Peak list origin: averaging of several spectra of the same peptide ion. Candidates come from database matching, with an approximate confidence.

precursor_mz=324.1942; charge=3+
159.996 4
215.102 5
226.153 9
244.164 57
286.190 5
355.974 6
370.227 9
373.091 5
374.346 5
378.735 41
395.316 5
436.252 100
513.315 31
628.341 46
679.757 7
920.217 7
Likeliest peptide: VDKRVEPK
Confidence: 90%
Close rivals: none found
Theoretical neutral mass: 969.5607 Da
Intensity explained: 74%
Cleavages seen: 3 of 7
Peak assignments: 244.164: y2 +PK, 378.735: y6²⁺, 436.252: y7²⁺ +D, 215.102: b2 +VD, 226.153: y2-H2O, 370.227: y6-NH3²⁺, 513.315: int. KRVE

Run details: Fragmentation | HCD.